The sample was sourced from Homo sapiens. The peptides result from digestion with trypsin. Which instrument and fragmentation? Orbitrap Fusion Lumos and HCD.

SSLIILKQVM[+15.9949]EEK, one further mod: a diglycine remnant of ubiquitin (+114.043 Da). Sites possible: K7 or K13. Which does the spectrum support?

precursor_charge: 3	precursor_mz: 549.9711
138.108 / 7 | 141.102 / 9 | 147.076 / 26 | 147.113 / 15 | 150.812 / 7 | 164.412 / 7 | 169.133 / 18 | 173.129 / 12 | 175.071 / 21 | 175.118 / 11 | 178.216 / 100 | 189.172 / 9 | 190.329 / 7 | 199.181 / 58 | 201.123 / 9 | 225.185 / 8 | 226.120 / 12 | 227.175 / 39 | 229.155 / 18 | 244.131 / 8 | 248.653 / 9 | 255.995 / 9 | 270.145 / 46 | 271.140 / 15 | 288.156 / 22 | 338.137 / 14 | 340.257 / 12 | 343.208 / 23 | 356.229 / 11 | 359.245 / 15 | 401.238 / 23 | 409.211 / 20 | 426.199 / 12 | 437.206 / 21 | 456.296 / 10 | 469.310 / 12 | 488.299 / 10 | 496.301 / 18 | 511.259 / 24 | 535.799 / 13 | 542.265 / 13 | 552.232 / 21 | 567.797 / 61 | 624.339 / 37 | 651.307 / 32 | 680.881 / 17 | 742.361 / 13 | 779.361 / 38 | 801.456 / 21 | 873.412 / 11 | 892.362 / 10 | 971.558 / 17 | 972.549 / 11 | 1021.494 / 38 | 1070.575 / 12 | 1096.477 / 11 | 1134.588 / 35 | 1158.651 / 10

The peptide is SSLIILK[+114.0429]QVM[+15.9949]EEK; the site is K7. Judged by y4 at 552.232, y5 at 651.307 and y6 at 779.361, the fit is to K7 and not to K13.

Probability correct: 99%
Annotated peaks:
mz,ion
147.076,a2
147.113,y1
175.071,b2
270.145,b3-H2O
288.156,b3
401.238,b4
511.259,y7²⁺
535.799,y8-CH4SO²⁺
552.232,y4
567.797,y8²⁺
624.339,y9²⁺
651.307,y5
680.881,y10²⁺
779.361,y6
1021.494,y7
1134.588,y8